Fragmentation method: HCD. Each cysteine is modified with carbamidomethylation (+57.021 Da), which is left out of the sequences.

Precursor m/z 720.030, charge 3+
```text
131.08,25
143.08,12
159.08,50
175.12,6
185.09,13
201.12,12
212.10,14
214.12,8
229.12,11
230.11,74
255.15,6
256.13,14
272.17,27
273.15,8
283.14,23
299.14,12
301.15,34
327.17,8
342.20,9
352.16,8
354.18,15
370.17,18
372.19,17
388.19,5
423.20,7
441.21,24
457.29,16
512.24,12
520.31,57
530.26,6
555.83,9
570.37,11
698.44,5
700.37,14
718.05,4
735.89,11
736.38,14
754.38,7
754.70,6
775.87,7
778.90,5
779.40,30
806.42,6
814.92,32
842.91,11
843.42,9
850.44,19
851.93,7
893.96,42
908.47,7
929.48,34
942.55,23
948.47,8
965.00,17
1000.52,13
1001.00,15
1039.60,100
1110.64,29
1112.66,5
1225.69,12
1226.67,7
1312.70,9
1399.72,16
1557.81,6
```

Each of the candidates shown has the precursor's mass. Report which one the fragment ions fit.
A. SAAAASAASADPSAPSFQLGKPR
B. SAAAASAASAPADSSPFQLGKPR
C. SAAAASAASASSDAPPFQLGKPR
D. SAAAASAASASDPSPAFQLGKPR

Answer: C, SAAAASAASASSDAPPFQLGKPR. How many b and y ions match? 21 for A, 22 for B, 26 for C and 22 for D.

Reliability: 90%
Ion assignments: y9+ (1039.60), b3+ (230.11), y9++ (520.31), b2+ (159.08), y18++ (893.96), y19++ (929.48), b4+ (301.15), y16++ (814.92), y15++ (779.40), y10+ (1110.64), y2+ (272.17), a2+ (131.08), b6-H2O+ (441.21), b4-H2O+ (283.14), y8+ (942.55), y17++ (850.44), b5+ (372.19), y20++ (965.00), y4+ (457.29), y13+ (1399.72), b5-H2O+ (354.18), b3-H2O+ (212.10), y13++ (700.37), y21++ (1000.52), b7-H2O+ (512.24), int. AA (143.08), y14++ (735.89), y5+ (570.37), y12+ (1312.70), y10++ (555.83), int. AAA (214.12), a4+ (273.15), y2-NH3+ (255.15), y15+ (1557.81), b7+ (530.26), y1+ (175.12)